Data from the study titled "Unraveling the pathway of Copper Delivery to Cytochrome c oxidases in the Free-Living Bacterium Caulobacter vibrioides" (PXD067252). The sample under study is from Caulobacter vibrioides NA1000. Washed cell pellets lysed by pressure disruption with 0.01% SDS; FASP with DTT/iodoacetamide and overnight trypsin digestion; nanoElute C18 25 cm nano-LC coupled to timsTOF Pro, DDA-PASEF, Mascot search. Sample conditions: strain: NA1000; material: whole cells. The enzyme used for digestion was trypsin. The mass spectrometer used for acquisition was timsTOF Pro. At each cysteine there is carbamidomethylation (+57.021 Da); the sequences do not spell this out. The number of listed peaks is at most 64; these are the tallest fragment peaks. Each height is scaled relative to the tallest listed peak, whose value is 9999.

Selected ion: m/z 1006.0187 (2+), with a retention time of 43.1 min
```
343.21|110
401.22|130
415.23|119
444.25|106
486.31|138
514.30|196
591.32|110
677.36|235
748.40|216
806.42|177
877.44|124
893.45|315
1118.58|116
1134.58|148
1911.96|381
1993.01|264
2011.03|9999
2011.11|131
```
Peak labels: y3 +APR = 343.21; y4 +T = 444.25; y5 +F = 591.32; y8 +GSA = 806.42; y9 +S = 893.45; y11 +QL = 1134.58; y18 = 1911.96; b4 = 401.22; b5 +L = 514.30; b6 +Y = 677.36; b7 +A = 748.40; b8 +E = 877.44; b10 +QL = 1118.58; a5 = 486.31; prec = 2011.03
Proposed peptide: VPFGLYAEQLSGSAFTAPR, probability 0.99
Modifications: none
Chemical formula: C93H139N23O27
Explained intensity: 96%
Bond coverage: 11 of 18
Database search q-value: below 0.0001
Protein match: Homogentisate 1,2-dioxygenase (hmgA, B8H072)
Protein positions: 32-50
Species: Caulobacter vibrioides
Precursor neutral mass: 2010.023 Da